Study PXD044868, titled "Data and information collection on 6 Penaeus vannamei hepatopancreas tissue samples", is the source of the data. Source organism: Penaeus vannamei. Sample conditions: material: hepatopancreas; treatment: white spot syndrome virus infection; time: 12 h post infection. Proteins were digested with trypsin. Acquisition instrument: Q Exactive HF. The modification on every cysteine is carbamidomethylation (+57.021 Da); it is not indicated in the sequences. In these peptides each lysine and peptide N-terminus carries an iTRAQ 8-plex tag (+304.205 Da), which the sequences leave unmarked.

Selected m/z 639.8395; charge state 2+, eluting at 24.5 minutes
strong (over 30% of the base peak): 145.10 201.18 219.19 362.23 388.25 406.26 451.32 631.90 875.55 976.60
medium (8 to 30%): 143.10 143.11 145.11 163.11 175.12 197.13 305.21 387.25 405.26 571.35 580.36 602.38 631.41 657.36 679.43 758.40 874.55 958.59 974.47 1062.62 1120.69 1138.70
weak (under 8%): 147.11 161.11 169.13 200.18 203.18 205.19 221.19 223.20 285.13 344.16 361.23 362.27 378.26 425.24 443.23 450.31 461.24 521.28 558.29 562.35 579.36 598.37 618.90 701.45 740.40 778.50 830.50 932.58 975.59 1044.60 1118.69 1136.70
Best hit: TDCPGGLVR (uncertain)
Precursor neutral mass: 1277.664 Da
Peaks accounted for:
175.12: y1 +R
598.37: y6
758.40: y7 +C
406.26: b1 +T
521.28: b2 +D
378.26: a1